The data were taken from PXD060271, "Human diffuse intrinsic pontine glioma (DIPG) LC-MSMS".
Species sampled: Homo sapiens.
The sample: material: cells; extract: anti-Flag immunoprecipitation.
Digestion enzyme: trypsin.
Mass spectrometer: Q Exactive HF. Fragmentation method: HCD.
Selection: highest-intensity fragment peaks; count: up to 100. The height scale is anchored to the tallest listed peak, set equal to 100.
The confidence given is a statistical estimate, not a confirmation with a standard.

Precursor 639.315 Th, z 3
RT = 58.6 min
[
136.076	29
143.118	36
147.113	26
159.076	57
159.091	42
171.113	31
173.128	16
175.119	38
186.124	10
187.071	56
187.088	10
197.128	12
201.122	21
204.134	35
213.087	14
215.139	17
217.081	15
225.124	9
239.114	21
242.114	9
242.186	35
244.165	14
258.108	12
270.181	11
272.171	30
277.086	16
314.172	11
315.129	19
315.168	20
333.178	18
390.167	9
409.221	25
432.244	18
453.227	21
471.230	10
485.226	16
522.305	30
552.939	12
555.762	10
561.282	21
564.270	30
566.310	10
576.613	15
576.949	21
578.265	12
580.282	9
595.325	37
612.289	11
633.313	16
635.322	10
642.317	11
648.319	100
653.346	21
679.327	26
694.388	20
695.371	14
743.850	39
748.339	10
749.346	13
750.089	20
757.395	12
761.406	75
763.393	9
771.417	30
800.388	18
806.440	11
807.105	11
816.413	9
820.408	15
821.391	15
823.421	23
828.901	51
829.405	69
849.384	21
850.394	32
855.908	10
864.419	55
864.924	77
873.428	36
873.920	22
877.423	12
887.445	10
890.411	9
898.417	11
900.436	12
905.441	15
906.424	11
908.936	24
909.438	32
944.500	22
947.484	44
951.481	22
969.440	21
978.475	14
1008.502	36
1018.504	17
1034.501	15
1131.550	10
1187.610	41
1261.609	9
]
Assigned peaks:
mz,ion
147.11,y1 +K
204.13,y2 +G
333.18,y3 +E
432.24,y4 +V
561.28,y5 +E
648.32,y6 +S
761.41,y7 +L
947.48,y8 +W
1018.50,y9 +A
1261.61,y11 +NE
277.09,b2 +M[Oxidation]E
390.17,b3 +I
898.42,b7
969.44,b8 +A
485.23,b8^2
578.27,b9^2 +W
186.12,y2-18
315.17,y3-18
213.09,b2-64
905.44,b8-64
633.31,parent-18^3
315.13,int NEA
159.09,Imm-W
Sequence: M[Oxidation]EIHKNEAWLSEVEGK, 0.99
Modified residues: oxidation on M1
Molecular formula: C83H130N22O28S
Neutral mass: 1914.923 Da
Stretches of unproven order: M1-E2, H4-K5, N6-E7